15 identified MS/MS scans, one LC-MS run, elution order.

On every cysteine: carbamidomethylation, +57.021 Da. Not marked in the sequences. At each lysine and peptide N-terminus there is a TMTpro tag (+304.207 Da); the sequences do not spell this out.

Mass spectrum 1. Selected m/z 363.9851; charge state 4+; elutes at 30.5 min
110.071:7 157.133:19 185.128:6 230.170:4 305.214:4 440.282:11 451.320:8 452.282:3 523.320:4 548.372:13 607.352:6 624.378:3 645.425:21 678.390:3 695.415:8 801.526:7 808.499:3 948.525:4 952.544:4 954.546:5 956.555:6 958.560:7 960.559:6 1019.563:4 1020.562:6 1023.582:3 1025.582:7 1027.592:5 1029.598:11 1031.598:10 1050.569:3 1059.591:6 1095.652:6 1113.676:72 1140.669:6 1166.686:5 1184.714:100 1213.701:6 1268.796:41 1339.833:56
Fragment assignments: 451.320 [y1 +K], 548.372 [y2 +P], 645.425 [y3 +P], 801.526 [y4 +R], 808.499 [b4], 305.214 [whole tag]
Rank 1: LAYRPPK - strong

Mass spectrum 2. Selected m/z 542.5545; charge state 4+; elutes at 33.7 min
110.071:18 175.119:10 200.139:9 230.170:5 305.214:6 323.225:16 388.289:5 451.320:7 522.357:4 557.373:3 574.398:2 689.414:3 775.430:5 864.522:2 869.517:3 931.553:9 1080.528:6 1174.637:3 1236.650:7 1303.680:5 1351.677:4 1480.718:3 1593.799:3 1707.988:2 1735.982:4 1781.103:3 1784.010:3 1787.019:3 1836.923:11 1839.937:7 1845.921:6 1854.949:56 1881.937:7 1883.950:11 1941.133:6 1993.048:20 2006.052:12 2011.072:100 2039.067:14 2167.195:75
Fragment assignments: 175.119 [y1 +R], 864.522 [y4 +KQE], 1236.650 [y7 +ENE], 1351.677 [y8 +D], 1480.718 [y9 +E], 1593.799 [y10 +L], 574.398 [b2 +LR], 931.553 [b5 +LED], 1174.637 [b7 +EN], 1303.680 [b8 +E], 1735.982 [b9 +K], 557.373 [b2-NH3], 1707.988 [a9], 2167.195 [parent], 305.214 [whole tag]
Rank 1: LRLEDENEKQER - very strong

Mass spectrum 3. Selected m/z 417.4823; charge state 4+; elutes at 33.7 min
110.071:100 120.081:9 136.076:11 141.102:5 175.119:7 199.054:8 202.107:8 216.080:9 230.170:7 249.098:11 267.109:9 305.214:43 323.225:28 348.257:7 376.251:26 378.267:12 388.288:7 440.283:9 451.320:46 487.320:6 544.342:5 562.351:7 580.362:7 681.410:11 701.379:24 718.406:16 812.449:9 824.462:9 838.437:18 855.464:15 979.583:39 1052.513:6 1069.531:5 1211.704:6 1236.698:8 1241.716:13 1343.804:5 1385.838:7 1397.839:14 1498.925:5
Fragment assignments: 451.320 [y1 +K], 580.362 [y2 +E], 681.410 [y3 +T], 812.449 [y4 +M], 376.251 [b1 +A], 718.406 [b4 +NVE], 855.464 [b5 +H], 562.351 [y2-H2O], 701.379 [b4-NH3], 838.437 [b5-NH3], 348.257 [a1], 249.098 [EH-H2O internal], 267.109 [EH internal], 110.071 [immonium H], 305.214 [whole tag]
Rank 1: ANVEHMTEK - very strong

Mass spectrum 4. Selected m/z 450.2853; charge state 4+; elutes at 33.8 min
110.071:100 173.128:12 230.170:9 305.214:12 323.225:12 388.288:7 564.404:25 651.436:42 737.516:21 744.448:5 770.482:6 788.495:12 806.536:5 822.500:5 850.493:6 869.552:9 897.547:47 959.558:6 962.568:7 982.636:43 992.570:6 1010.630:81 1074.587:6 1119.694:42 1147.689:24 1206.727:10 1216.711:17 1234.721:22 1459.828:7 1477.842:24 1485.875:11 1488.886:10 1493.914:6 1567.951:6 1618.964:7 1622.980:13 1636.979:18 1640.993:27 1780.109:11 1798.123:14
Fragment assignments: 564.404 [y2 +IK], 651.436 [y3 +S], 788.495 [y4 +H], 737.516 [b1 +K], 897.547 [b2 +C], 1010.630 [b3 +L], 1147.689 [b4 +H], 1234.721 [b5 +S], 770.482 [y4-H2O], 1216.711 [b5-H2O], 869.552 [a2], 982.636 [a3], 1119.694 [a4], 1206.727 [a5], 1798.123 [parent], 110.071 [immonium H], 305.214 [whole tag]
Rank 1: KCLHSIK - very strong

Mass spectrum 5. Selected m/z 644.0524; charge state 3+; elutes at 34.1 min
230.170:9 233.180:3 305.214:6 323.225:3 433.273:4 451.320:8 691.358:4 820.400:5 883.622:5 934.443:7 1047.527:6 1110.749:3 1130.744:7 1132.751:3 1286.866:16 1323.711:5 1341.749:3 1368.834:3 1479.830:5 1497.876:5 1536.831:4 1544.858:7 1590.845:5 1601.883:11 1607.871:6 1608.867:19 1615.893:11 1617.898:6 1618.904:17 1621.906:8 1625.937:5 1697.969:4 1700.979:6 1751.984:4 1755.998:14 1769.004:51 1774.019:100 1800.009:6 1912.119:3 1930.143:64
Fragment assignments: 451.320 [y1 +K], 883.622 [y2 +K], 1110.749 [y4 +NI], 1368.834 [y6 +EE], 1497.876 [y7 +E], 433.273 [b1 +Q], 691.358 [b3 +EE], 820.400 [b4 +E], 934.443 [b5 +N], 1047.527 [b6 +I], 1479.830 [b7 +K], 1930.143 [parent], 305.214 [whole tag]
Rank 1: QEEENIKK - strong

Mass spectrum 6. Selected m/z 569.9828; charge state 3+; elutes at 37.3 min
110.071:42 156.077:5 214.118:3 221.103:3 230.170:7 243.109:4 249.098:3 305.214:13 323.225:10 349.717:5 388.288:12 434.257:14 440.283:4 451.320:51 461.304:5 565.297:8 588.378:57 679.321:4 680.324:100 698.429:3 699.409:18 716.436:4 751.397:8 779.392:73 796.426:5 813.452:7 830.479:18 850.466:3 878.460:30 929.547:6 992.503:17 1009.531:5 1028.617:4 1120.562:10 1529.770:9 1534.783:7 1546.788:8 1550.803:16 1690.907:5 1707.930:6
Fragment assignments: 451.320 [y1 +K], 588.378 [y2 +H], 716.436 [y3 +Q], 830.479 [y4 +N], 929.547 [y5 +V], 1028.617 [y6 +V], 434.257 [b1 +E], 565.297 [b2 +M], 680.324 [b3 +D], 779.392 [b4 +V], 878.460 [b5 +V], 992.503 [b6 +N], 1120.562 [b7 +Q], 698.429 [y3-H2O], 699.409 [y3-NH3], 813.452 [y4-NH3], 751.397 [a4], 850.466 [a5], 1707.930 [parent], 214.118 [VN internal], 243.109 [NQ internal], 110.071 [immonium H], 305.214 [whole tag]
Rank 1: EMDVVNQHK - very strong

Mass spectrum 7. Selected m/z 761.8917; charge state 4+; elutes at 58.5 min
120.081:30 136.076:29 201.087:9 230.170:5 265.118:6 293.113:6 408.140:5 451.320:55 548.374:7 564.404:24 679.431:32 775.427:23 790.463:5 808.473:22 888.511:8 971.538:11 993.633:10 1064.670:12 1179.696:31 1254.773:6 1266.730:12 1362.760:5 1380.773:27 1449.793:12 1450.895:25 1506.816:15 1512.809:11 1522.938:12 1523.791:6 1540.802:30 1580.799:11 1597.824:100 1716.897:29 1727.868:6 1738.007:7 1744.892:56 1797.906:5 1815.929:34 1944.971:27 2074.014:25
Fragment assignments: 451.320 [y1 +K], 564.404 [y2 +L], 679.431 [y3 +D], 808.473 [y4 +E], 971.538 [y5 +Y], 993.633 [b3 +KQQ], 1064.670 [b4 +A], 1179.696 [b5 +D], 1266.730 [b6 +S], 1380.773 [b7 +N], 1540.802 [b8 +C], 1597.824 [b9 +G], 1744.892 [b10 +F], 1815.929 [b11 +A], 1944.971 [b12 +E], 2074.014 [b13 +E], 790.463 [y4-H2O], 1362.760 [b7-H2O], 1580.799 [b9-NH3], 1727.868 [b10-NH3], 1797.906 [b11-H2O], 1512.809 [a8], 1716.897 [a10], 201.087 [AE internal], 265.118 [EY-CO internal], 293.113 [EY internal], 408.140 [YED internal], 120.081 [immonium F], 136.076 [immonium Y]
Rank 1: KQQADSNCGFAEEYEDLK - very strong

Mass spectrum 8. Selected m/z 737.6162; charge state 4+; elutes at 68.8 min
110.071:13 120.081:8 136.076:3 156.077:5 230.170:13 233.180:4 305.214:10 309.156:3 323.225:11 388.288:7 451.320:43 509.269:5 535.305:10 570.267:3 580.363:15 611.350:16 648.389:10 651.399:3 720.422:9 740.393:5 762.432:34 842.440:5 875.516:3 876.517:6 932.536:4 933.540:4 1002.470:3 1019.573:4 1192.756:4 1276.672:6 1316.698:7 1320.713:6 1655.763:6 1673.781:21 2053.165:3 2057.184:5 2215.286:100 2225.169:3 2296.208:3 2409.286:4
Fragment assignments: 451.320 [y1 +K], 611.350 [y2 +C], 740.393 [y3 +E], 535.305 [b2 +TE], 648.389 [b3 +L], 762.432 [b4 +N], 875.516 [b5 +L], 932.536 [b6 +G], 1019.573 [b7 +S], 1276.672 [b9 +QE], 309.156 [PPN internal], 570.267 [PPNFN internal], 120.081 [immonium F], 305.214 [whole tag], 933.540 [b6 13C]
Rank 1: TELNLGSQEPPNFNTCTECK - very strong

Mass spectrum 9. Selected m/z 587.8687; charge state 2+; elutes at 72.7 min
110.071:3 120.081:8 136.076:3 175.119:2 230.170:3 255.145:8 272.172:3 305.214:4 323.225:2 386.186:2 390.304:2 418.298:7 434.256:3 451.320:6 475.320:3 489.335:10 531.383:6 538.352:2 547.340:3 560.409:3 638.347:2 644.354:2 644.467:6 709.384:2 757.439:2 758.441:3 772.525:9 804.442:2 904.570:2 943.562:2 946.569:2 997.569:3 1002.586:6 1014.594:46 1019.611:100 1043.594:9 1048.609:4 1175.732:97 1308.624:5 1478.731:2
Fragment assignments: 175.119 [y1 +R], 272.172 [y2 +P], 644.354 [y5 +IQM], 757.439 [y6 +I], 418.298 [b1 +L], 531.383 [b2 +I], 644.467 [b3 +I], 772.525 [b4 +Q], 255.145 [y2-NH3], 386.186 [y3-NH3], 390.304 [a1], 305.214 [whole tag]
Rank 1: LIIQMPR - strong; or LILQMPR - very weak
I/L variants: identical fragment masses.

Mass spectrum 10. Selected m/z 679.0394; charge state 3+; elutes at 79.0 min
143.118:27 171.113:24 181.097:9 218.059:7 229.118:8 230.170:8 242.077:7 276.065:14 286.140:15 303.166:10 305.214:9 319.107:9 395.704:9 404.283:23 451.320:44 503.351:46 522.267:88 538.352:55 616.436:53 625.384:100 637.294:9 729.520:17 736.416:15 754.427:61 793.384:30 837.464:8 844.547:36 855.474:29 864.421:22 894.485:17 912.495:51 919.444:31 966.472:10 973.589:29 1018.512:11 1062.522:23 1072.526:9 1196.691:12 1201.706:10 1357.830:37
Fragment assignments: 522.267 [y4], 637.294 [y5 +D], 793.384 [y7 +GV], 864.421 [y8 +A], 1062.522 [y10 +PT], 404.283 [b1 +V], 503.351 [b2 +V], 616.436 [b3 +I], 729.520 [b4 +L], 844.547 [b5 +D], 973.589 [b6 +E], 305.214 [whole tag]
Rank 1: VVILDEPTAGVDPYSR - very strong

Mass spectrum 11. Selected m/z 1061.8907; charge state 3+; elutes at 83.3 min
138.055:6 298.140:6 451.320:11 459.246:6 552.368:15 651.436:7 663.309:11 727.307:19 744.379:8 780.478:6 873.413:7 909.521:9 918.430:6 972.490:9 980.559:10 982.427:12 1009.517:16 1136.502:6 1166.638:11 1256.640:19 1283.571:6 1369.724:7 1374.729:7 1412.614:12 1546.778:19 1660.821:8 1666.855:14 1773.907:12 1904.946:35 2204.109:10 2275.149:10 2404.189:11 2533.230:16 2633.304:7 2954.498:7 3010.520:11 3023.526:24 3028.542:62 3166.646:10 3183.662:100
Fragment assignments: 451.320 [y1 +K], 552.368 [y2 +T], 651.436 [y3 +V], 780.478 [y4 +E], 909.521 [y5 +E], 980.559 [y6 +A], 1166.638 [y7 +W], 1374.729 [b10], 1546.778 [b12 +GD], 1660.821 [b13 +N], 1773.907 [b14 +I], 1904.946 [b15 +M], 1009.517 [b16++ +I], 2204.109 [b17 +W], 2275.149 [b18 +A], 2404.189 [b19 +E], 2533.230 [b20 +E], 3183.662 [parent]
Rank 1: SSQLNSARPEGDNIMIWAEEVTK - very strong

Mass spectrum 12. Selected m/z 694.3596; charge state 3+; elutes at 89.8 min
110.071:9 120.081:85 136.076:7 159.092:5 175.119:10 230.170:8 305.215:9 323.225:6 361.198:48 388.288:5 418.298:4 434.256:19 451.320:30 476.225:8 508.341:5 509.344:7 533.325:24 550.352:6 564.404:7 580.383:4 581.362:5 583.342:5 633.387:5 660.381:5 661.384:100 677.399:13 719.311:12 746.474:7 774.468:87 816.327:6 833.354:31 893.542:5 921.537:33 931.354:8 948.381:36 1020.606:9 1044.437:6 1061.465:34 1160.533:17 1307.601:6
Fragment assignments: 175.119 [y1 +R], 361.198 [y2 +W], 476.225 [y3 +D], 719.311 [y6 +GAD], 833.354 [y7 +N], 948.381 [y8 +D], 1061.465 [y9 +I], 1160.533 [y10 +V], 1307.601 [y11 +F], 434.256 [b1 +E], 533.325 [b2 +V], 661.384 [b3 +Q], 774.468 [b4 +L], 921.537 [b5 +F], 1020.606 [b6 +V], 816.327 [y7-NH3], 931.354 [y8-NH3], 1044.437 [y9-NH3], 633.387 [a3], 746.474 [a4], 893.542 [a5], 120.081 [immonium F], 159.092 [immonium W], 305.215 [whole tag]
Rank 1: EVQLFVIDNGADDWR - very strong

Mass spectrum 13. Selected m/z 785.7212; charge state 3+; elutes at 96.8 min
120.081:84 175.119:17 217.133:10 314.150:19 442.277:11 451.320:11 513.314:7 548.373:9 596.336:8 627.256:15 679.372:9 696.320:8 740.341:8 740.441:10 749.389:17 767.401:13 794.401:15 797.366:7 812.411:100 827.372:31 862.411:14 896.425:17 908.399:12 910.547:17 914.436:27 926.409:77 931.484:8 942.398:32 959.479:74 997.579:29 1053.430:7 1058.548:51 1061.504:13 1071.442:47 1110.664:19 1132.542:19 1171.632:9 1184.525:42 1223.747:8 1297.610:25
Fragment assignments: 175.119 [y1 +R], 627.256 [y4 +CYE], 740.341 [y5 +I], 827.372 [y6 +S], 942.398 [y7 +D], 1071.442 [y8 +E], 1184.525 [y9 +L], 1297.610 [y10 +I], 596.336 [b3 +SFG], 812.411 [b5 +TD], 959.479 [b6 +F], 1058.548 [b7 +V], 1171.632 [b8 +I], 1053.430 [y8-H2O], 679.372 [b4-H2O], 794.401 [b5-H2O], 931.484 [a6], 120.081 [immonium F]
Rank 1: SFGTDFVILEDSICYER - very strong
Apparently also in the isolation window: NFNSM(ox)FAIISGLNLAPVAR, 3+, precursor 785.77. Ions: 442.277 [y4], 513.314 [y5], 740.441 [y7], 767.401 [b4], 910.547 [y9], 914.436 [b5], 997.579 [y10], 1061.504 [b6], 1110.664 [y11], 1132.542 [b7], 1223.747 [y12]

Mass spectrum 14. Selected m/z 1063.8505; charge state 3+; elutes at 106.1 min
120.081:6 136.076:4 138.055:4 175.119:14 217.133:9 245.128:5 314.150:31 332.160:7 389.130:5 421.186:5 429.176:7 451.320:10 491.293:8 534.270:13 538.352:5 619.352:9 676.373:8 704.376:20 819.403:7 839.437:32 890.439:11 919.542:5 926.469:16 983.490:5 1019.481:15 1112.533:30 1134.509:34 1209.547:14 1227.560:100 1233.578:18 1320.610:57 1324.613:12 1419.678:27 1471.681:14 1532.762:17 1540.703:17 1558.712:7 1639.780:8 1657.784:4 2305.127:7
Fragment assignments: 175.119 [y1 +R], 421.186 [y3 +MD], 534.270 [y4 +L], 704.376 [y6 +AV], 819.403 [y7 +D], 890.439 [y8 +A], 1019.481 [y9 +E], 1134.509 [y10 +D], 1233.578 [y11 +V], 1320.610 [y12 +S], 1419.678 [y13 +V], 1532.762 [y14 +L], 491.293 [b1 +W], 619.352 [b3 +GA], 676.373 [b4 +G], 839.437 [b5 +Y], 926.469 [b6 +S], 983.490 [b7 +G], 1112.533 [b8 +E], 1227.560 [b9 +D], 1324.613 [b10 +P], 1471.681 [b11 +F], 1558.712 [b12 +S], 1657.784 [b13 +V], 1209.547 [b9-H2O], 1540.703 [b12-H2O], 1639.780 [b13-H2O], 217.133 [PF-CO internal], 245.128 [PF internal], 314.150 [PFS-H2O internal], 332.160 [PFS internal], 389.130 [SGED internal], 120.081 [immonium F], 136.076 [immonium Y]
Rank 1: WGAGYSGEDPFSVLVSVDEADAVLMDR - very strong

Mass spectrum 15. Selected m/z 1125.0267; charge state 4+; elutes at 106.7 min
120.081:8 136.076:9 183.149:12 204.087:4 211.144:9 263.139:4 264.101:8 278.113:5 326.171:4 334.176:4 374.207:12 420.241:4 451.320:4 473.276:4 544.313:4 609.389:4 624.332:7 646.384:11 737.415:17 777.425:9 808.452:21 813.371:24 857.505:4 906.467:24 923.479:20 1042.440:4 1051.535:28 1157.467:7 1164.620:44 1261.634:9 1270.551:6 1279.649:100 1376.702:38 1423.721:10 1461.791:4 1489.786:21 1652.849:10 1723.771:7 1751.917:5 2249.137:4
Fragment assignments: 813.371 [y6], 1042.440 [y8 +ND], 1157.467 [y9 +D], 1270.551 [y10 +L], 1723.771 [y14], 646.384 [b4], 777.425 [b5 +M], 906.467 [b6 +E], 1423.721 [b10], 334.176 [SFV internal], 120.081 [immonium F]
Rank 1: AQAAMEFLQELNSDVSGSFVEESPENLLDNDPSFFCR - strong

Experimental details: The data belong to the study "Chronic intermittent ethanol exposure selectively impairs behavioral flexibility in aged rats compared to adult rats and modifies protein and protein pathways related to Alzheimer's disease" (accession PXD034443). Sample origin: Rattus norvegicus. Conditions of this sample: material: hippocampus; time: young adult (8 weeks old at start); tmt mix: ethanol gavage and water gavage rats; fraction: 21. Digestion enzyme: trypsin. The mass spectrometer was Q Exactive HF.